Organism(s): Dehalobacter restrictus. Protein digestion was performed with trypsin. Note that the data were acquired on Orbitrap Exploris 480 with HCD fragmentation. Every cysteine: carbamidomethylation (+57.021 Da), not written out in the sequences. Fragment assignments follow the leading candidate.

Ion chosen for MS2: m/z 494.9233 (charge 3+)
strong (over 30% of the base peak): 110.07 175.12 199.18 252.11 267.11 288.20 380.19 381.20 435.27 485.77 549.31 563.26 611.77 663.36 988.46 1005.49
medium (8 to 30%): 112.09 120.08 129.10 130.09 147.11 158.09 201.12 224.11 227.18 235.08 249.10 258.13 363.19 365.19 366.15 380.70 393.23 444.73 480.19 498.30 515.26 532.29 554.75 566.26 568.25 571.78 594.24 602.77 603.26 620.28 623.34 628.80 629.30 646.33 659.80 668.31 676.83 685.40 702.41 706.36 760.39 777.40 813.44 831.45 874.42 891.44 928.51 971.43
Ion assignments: 110.07: H immonium; 112.09: R-NH3 immonium; 120.08: F immonium; 158.09: y1-NH3; 175.12: y1; 199.18: a2; 224.11: NH-CO internal; 227.18: b2; 252.11: NH internal; 288.20: y2; 365.19: INH internal; 366.15: NHN internal; 435.27: y3; 480.19: NHNN internal; 532.29: y4-NH3; 549.31: y4; 563.26: y9-NH3++; 571.78: y9++; 620.28: y10-NH3++; 628.80: y10++; 629.30: y10++ isotope; 646.33: y5-NH3; 663.36: y5; 676.83: y11-NH3++; 706.36: b6; 777.40: y6; 874.42: y7-NH3; 891.44: y7; 988.46: y8-NH3; 1005.49: y8
Top candidate: IINHNNNNNFLR [99%]
PTMs: none
Molecular formula: C63H99N23O19
Calculated monoisotopic mass: 1481.7488 Da
Precursor mass error: -0.5 ppm
Share of listed intensity explained: 54%
Cleavages seen: 10 of 11
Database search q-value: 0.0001
Source protein: Homoserine O-acetyltransferase (metA, A0A857DKD8)
Stretches of unproven order: none